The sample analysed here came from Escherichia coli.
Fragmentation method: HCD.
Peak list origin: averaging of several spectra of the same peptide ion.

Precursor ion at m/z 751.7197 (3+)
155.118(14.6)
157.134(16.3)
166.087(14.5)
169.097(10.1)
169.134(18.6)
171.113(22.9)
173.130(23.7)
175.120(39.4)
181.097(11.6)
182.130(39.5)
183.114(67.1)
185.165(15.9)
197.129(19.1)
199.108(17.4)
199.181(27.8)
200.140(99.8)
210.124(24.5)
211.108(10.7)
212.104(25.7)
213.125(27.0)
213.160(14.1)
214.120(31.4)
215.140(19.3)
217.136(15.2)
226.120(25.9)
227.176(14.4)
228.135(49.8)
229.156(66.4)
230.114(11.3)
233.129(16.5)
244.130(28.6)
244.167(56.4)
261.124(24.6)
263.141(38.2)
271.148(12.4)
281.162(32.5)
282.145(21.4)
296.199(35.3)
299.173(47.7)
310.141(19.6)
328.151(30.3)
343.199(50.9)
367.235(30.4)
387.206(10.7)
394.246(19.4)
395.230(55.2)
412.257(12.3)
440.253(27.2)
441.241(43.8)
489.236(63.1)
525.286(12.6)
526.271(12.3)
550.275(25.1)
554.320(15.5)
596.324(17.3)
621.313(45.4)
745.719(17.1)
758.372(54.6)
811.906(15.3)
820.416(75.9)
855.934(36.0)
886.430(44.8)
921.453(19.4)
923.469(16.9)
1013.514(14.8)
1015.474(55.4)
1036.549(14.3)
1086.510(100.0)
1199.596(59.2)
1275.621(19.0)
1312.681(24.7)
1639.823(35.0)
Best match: QVALMAPTELLAEQHANNFR 99%
Chemical formula: C98H157N29O30S
Explained intensity: 61%
Labelled peaks:
internal AP: 169.097
internal VA: 171.113
y1: 175.120
internal PT-H2O: 181.097
internal PT: 199.108
internal LL-CO: 199.181
a2: 200.140
b2-H2O: 210.124
b2-NH3: 211.108
internal LL: 227.176
b2: 228.135
b3-H2O: 281.162
b3-NH3: 282.145
b3: 299.173
internal PTE-H2O: 310.141
internal PTE: 328.151
internal ALMA: 387.206
b4-H2O: 394.246
b4-NH3: 395.230
b4: 412.257
internal PTEL: 441.241
b5-H2O: 525.286
b5-NH3: 526.271
y4: 550.275
internal PTELL: 554.320
b6-H2O: 596.324
y5: 621.313
prec-H2O+++: 745.719
y6: 758.372
y14-NH3++: 811.906
y14++: 820.416
y15++: 855.934
y7: 886.430
y16++: 921.453
b9-H2O: 923.469
y18++: 1013.514
y8: 1015.474
b10-H2O: 1036.549
y9: 1086.510
y10: 1199.596
y11: 1312.681
y14: 1639.823